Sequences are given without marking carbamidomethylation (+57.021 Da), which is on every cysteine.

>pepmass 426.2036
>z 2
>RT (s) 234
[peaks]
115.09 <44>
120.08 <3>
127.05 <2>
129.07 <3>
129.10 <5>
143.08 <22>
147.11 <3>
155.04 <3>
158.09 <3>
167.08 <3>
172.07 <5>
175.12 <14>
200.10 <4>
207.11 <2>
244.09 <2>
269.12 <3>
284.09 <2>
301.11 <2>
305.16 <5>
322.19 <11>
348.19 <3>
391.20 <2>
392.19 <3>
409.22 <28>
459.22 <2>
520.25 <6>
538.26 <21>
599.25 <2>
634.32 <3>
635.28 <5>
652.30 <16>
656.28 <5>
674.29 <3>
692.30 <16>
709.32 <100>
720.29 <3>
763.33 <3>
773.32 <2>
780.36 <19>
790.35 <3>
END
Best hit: AAGNESFR (99%)
Chemical formula: C35H54N12O13
Explained intensity: 87%
Bond coverage: 7 of 7
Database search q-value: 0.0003
Observed mass: 850.393 Da
Matched peaks:
y(6)	709.32
a(2)	115.09
y(3)	409.22
b(2)	143.08
y(4)	538.26
y(7)	780.36
y(5)	652.30
y(6)-NH3	692.30
y(1)	175.12
y(2)	322.19
y(4)-H2O	520.25
y(2)-NH3	305.16
y(5)-NH3	635.28
int. GN	172.07
b(3)	200.10
y(1)-NH3	158.09
y(7)-NH3	763.33
y(3)-NH3	392.19
int. AG	129.07
imm. F	120.08
int. GNE	301.11
int. NE	244.09

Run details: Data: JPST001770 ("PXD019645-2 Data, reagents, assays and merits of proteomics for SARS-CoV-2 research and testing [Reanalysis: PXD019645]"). Cleaved with trypsin. The experiment used Orbitrap Fusion Lumos as its mass spectrometer.